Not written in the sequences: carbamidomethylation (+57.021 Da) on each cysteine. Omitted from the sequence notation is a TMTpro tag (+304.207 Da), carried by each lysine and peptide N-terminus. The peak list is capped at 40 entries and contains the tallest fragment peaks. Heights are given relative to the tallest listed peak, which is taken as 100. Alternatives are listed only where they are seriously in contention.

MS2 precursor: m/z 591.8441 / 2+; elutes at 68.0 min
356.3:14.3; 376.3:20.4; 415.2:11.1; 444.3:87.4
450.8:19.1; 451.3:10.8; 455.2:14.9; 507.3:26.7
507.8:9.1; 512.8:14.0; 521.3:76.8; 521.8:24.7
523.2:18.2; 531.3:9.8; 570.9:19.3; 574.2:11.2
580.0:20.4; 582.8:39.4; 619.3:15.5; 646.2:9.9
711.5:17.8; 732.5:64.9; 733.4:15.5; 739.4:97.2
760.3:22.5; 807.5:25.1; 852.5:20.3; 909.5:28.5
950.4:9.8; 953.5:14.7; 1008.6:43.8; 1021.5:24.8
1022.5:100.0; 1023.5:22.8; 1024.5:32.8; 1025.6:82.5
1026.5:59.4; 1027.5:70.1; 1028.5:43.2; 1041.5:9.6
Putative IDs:
  AFSELGVR 0.99
Calculated monoisotopic mass: 1181.6729 Da
Error: +0.6 ppm
Matched intensity: 30%
Backbone bonds with an ion: 6 of 7
Protein's organism: Streptomyces formicae
Residues the ladder does not order: S3-E4
Fragment matches: 376.3 = b1, 444.3 = y4, 523.2 = b2, 582.8 = precursor-18^2+, 739.4 = b4, 807.5 = y7, 852.5 = b5, 909.5 = b6, 1008.6 = b7

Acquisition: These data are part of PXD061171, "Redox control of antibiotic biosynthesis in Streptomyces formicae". Sample: Streptomyces formicae. Recorded for this sample: material: whole-cell biomass; medium: SFM agar; time: 5 days growth. Proteolysis: trypsin. The measurements used Orbitrap Eclipse as the mass spectrometer and CID for fragmentation. MS2 resolution: low (0.5 m/z tolerance).